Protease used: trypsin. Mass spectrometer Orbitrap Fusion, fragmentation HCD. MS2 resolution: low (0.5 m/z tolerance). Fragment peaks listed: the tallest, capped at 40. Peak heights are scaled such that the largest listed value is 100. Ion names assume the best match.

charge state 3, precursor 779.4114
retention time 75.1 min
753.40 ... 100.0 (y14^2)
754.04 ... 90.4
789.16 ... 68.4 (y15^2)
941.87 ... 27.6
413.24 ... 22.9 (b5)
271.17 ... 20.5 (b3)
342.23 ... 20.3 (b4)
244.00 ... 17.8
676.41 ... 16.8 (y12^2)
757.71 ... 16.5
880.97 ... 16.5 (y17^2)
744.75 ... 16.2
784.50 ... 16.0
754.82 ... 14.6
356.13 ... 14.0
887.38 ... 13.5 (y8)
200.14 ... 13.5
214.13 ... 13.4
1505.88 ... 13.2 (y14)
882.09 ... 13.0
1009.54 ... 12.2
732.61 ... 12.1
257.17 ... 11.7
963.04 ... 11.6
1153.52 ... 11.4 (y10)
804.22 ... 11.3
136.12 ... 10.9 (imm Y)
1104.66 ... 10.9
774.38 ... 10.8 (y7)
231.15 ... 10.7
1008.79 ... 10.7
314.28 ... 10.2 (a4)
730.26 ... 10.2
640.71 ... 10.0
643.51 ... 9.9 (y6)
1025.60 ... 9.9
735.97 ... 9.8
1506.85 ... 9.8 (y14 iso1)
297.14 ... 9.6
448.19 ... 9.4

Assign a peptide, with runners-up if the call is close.
AAQAAYALAPGPTEHLMGLALNR, very high, 99%

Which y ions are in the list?
y6, y7, y8, y10, y12, y14, y15 and y17.

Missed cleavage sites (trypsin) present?
No, none.

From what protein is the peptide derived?
Short-chain dehydrogenase (BK022_08685, A0A1S1P5N9), residues 240 to 262; it is shared, with other genes numbering 2.

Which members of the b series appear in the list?
b3, b4 and b5.